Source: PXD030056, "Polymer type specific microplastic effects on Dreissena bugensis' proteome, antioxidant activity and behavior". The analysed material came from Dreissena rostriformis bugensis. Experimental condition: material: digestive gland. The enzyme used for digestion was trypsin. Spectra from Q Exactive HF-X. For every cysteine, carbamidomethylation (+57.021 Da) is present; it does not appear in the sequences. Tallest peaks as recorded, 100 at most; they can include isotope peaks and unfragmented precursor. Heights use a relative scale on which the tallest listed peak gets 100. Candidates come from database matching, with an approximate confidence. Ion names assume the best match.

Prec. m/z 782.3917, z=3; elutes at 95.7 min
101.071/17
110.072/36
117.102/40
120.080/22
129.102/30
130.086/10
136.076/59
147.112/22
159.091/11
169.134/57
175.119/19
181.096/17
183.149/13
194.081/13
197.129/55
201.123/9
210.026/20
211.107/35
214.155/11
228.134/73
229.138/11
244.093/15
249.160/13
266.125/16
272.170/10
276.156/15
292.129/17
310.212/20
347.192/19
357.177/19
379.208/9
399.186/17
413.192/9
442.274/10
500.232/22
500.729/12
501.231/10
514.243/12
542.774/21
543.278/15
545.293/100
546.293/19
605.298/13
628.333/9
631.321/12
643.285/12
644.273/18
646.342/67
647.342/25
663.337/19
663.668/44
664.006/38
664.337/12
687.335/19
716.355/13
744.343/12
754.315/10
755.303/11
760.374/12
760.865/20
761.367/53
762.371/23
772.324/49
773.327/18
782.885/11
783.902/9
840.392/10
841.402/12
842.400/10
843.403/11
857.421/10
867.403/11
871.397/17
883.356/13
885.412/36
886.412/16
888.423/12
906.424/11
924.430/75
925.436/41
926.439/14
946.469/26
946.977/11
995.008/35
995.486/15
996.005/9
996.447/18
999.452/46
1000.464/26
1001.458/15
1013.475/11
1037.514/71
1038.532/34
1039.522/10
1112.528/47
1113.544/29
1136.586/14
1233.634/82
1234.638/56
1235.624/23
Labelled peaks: 147.112 [y1 +K] | 276.156 [y2 +E] | 347.192 [y3 +A] | 545.293 [y5 +PT] | 646.342 [y6 +T] | 761.367 [y7 +D] | 924.430 [y8 +Y] | 1037.514 [y9 +L] | 1136.586 [y10 +V] | 1233.634 [y11 +P] | 995.008 [y17^2] | 663.668 [y17^3] | 228.134 [b2 +VQ] | 357.177 [b3 +E] | 871.397 [b7] | 999.452 [b8 +Q] | 500.232 [b8^2] | 1112.528 [b9 +I] | 605.298 [b10^2 +P] | 129.102 [y1-18] | 130.086 [y1-17] | 628.333 [y6-18] | 744.343 [y7-17] | 906.424 [y8-18] | 211.107 [b2-17] | 843.403 [a7] | 169.134 [int(PV-28)] | 197.129 [int(PV)] | 266.125 [int(HQ)] | 310.212 [int(IPV)] | 379.208 [int(HQI)] | 399.186 [int(PTAE)] | 413.192 [int(FHQ)] | 514.243 [int(TFHQ)] | 101.071 [Q immonium] | 110.072 [H immonium] | 120.080 [F immonium] | 136.076 [Y immonium] | 229.138 [b2 M+1] | 500.729 [b8^2 M+1] | 501.231 [b8^2 M+2] | 546.293 [y5 M+1] | 647.342 [y6 M+1] | 664.006 [y17^3 M+1] | 664.337 [y17^3 M+2] | 762.371 [y7 M+1] | 925.436 [y8 M+1] | 926.439 [y8 M+2] | 1000.464 [b8 M+1] | 1234.638 [y11 M+1]
Candidates, best first:
  VQEETFHQIPVLYDTPTAEK [very high, 99%]
Mods: none | Theoretical neutral mass: 2344.1587 Da | Mass error: -2.3 ppm | Cleavages seen: 14 of 19 | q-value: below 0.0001 | Neutral mass: 2344.153 Da